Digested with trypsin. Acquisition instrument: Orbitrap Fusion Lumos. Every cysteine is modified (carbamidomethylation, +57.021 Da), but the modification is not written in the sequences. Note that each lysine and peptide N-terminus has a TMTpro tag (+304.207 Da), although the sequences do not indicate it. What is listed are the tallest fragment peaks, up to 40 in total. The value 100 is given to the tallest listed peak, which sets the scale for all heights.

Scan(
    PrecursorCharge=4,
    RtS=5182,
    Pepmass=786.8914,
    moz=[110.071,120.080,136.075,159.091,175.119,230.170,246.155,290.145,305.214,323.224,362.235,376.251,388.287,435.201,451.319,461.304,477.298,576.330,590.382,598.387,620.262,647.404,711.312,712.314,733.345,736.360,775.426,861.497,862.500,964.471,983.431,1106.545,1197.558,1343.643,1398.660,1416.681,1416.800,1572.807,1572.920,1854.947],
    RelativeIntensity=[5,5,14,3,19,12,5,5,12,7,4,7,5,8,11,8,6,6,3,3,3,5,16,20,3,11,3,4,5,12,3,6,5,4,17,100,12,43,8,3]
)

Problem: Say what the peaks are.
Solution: 136.075 (Imm-Y) | 175.119 (y1) | 290.145 (y2) | 305.214 (cleaved tag) | 362.235 (b1) | 461.304 (b2) | 576.330 (b3) | 620.262 (y6) | 733.345 (y7) | 736.360 (b4) | 964.471 (b6) | 1106.545 (y10) | 1854.947 (y15)

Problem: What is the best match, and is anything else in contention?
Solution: GVN[Deamidated]CIDYYSGGDKPYLISGADDR
Chance of being right: 99%